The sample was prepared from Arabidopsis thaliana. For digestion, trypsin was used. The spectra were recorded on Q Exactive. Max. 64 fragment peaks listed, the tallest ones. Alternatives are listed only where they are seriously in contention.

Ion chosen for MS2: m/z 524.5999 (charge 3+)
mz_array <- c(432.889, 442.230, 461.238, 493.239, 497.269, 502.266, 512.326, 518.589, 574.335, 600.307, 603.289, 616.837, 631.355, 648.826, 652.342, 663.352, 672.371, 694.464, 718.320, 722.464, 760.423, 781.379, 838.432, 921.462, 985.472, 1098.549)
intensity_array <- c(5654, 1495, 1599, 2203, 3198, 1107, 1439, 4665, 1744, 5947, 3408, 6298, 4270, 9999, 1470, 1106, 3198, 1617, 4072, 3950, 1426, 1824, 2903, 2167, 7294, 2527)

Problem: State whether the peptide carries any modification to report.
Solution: Yes. On the peptide: oxidation on M12.

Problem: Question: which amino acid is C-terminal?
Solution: The residue is lysine (K).

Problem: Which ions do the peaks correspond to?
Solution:
| m/z | ion |
|---|---|
| 652.342 | y5 |
| 781.379 | y6 |
| 985.472 | y8 |
| 493.239 | y8++ |
| 1098.549 | y9 |
| 600.307 | y10++ |
| 648.826 | y11++ |
| 432.889 | y11+++ |
| 461.238 | y8-CH4SO++ |
| 616.837 | y11-CH4SO++ |
| 518.589 | precursor-H2O+++ |

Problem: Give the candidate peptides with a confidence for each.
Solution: QFPTIGFEKETM[Oxidation]K
Conf.: almost certain, 99%
Lower-ranked matches: none close